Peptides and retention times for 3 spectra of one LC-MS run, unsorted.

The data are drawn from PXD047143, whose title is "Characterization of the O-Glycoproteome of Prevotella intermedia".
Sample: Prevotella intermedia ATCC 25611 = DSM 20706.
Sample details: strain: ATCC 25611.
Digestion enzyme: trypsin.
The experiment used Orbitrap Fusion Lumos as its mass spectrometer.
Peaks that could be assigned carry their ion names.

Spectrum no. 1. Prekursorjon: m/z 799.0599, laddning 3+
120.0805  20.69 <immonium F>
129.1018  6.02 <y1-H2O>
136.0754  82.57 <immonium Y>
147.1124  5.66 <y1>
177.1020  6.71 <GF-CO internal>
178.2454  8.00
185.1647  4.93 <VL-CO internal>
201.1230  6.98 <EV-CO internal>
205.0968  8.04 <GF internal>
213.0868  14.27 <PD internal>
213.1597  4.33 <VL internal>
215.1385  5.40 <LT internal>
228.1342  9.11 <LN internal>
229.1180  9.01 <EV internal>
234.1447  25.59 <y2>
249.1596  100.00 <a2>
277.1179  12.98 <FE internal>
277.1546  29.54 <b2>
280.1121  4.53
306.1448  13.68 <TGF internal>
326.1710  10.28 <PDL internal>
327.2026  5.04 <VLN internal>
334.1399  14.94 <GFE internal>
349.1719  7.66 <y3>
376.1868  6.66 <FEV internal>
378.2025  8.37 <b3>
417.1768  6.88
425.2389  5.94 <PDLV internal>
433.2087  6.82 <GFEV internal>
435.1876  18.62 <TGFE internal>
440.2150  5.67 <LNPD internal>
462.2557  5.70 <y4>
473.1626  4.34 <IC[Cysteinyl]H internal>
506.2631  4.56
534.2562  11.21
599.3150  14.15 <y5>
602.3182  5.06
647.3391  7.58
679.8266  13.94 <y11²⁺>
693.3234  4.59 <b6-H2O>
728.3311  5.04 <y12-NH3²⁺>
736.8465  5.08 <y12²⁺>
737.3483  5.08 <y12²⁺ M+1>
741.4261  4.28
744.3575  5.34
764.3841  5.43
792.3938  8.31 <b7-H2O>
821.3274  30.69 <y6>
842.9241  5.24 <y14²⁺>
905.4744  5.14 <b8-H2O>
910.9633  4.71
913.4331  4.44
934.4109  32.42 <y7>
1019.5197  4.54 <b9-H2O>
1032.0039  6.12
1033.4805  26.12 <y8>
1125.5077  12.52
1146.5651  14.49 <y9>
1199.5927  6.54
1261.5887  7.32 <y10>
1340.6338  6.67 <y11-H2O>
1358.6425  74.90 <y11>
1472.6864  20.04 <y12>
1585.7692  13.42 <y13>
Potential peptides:
- YLTGFEVLNPDLVIC[Cysteinyl]HLDSK - highly likely, 90%
Retention time: 54.0 min

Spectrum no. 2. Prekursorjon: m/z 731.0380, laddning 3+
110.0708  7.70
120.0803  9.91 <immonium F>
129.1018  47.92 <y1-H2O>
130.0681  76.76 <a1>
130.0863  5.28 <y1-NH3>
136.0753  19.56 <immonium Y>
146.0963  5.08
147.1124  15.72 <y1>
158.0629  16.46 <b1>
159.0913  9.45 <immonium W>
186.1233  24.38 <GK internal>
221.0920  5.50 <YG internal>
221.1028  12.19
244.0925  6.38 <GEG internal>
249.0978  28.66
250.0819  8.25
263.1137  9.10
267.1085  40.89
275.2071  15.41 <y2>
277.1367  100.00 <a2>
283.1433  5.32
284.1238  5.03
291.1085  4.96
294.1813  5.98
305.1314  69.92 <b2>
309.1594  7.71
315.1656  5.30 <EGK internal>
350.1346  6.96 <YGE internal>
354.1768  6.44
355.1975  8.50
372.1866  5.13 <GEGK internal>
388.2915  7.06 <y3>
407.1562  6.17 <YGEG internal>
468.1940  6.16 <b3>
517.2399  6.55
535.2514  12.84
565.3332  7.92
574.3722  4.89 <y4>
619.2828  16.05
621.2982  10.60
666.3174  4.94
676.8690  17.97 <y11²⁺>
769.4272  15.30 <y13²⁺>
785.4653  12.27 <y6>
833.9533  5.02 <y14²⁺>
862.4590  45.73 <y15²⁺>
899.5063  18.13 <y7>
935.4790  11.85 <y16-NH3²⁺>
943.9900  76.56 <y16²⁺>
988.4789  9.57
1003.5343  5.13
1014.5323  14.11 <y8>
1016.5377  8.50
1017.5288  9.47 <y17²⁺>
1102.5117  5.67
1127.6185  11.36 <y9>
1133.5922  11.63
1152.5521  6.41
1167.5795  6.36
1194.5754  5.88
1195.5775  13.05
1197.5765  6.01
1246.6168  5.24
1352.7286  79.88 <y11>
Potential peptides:
- [Delta:H(2)C(2)]-MFYGEGKPQLDNPNWLKK - highly likely, 90%
Retention time: 44.6 min

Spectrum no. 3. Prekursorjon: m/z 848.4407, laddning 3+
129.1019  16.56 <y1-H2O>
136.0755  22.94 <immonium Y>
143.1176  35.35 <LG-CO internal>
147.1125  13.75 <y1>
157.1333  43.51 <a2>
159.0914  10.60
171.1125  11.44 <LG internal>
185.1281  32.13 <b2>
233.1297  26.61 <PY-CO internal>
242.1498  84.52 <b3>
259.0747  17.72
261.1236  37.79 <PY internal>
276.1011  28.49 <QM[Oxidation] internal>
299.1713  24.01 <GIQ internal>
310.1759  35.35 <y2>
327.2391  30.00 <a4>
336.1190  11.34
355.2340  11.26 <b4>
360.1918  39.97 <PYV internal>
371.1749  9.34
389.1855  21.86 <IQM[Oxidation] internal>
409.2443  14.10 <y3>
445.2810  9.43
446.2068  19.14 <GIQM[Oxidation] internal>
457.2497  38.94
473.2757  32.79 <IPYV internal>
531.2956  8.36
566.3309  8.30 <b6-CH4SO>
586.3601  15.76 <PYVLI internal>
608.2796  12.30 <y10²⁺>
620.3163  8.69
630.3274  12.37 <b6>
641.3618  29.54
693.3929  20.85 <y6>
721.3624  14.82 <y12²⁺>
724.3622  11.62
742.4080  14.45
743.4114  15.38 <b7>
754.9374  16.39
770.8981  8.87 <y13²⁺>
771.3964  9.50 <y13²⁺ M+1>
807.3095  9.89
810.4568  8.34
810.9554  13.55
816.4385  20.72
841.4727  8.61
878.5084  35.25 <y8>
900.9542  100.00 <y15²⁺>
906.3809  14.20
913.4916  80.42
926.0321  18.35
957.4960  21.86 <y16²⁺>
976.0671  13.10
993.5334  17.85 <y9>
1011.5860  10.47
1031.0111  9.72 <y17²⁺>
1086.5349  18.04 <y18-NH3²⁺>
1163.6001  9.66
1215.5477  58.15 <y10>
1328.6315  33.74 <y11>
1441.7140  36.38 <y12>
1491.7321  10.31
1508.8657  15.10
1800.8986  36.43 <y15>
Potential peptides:
- ALGIQM[Oxidation]IPYVLIC[Cysteinyl]DGKGNIVYK - highly likely, 90%
Retention time: 48.9 min